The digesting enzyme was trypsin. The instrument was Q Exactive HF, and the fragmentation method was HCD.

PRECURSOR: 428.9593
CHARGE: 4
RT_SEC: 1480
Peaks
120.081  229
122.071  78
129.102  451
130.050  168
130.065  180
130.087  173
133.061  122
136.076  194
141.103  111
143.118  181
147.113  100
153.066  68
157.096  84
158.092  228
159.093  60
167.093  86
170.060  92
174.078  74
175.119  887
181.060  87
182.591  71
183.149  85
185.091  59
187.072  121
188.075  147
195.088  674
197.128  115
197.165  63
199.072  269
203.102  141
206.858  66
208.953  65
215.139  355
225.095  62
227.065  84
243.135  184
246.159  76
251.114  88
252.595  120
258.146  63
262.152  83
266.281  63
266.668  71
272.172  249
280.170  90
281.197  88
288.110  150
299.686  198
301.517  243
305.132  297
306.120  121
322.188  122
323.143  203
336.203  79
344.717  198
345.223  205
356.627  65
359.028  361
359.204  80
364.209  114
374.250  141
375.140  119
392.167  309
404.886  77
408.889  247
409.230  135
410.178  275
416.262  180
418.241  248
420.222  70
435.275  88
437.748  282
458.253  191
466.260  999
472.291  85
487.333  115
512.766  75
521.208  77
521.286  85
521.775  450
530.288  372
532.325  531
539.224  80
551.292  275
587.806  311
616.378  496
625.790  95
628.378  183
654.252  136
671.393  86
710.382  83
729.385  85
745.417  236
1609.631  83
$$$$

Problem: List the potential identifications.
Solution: HGQSEDQGGERPLFR
Chance of being right: 99%

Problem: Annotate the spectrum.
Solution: 120.081: immonium F, 158.092: y1-17, 167.093: a2, 175.119: y1, 187.072: internal GE, 195.088: b2, 266.668: y4^2, 305.132: b3-18, 306.120: b3-17, 322.188: y2, 323.143: b3, 336.203: y5-17^2, 344.717: y5^2, 392.167: b4-18, 410.178: b4, 418.241: y3-17, 435.275: y3, 437.748: y7^2, 466.260: y8^2, 521.208: b5-18, 521.286: y9-18^2, 521.775: y9-17^2, 530.288: y9^2, 532.325: y4, 539.224: b5, 587.806: y10^2, 654.252: b6, 671.393: y5-17

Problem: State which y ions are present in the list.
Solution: y1, y2, y3, y4, y5, y7, y8, y9 and y10.

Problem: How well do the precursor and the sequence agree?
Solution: The m/z calculates to 428.9579, so the error is +3.2 ppm.

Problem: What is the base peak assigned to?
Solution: Peak m/z 466.260 -> y8^2: the last 8 residues (GGERPLFR), charge 2+.